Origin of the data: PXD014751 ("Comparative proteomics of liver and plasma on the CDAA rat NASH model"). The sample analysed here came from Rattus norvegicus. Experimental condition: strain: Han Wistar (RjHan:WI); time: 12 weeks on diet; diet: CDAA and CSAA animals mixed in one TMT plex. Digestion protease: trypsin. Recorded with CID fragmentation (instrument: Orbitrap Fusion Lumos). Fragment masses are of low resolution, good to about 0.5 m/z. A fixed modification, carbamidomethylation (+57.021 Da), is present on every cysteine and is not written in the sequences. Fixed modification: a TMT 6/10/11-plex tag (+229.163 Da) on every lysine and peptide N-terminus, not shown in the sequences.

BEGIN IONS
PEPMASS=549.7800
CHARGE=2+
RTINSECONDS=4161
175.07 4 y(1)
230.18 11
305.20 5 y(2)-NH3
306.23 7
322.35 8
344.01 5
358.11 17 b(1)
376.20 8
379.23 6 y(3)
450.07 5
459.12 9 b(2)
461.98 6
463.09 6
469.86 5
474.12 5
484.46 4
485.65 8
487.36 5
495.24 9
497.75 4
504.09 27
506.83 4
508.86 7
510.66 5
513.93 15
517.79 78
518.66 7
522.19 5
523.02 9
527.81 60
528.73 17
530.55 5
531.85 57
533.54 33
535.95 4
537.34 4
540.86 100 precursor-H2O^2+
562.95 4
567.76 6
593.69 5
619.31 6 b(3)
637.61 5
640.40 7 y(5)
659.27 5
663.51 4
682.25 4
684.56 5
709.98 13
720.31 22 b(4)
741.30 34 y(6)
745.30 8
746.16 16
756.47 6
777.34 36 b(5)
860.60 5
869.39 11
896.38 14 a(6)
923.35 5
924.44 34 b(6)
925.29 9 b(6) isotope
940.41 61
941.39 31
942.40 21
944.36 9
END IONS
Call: QTCTGFR
Assignment confidence: almost certain, 98%
Bond coverage: 6 of 6; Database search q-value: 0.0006; Source protein: Phenylalanine-4-hydroxylase (Pah, P04176); Taxon: Rattus norvegicus; Neutral mass: 1097.545 Da; Termini: one end was not made by the enzyme; Order not fixed by the main ion series: none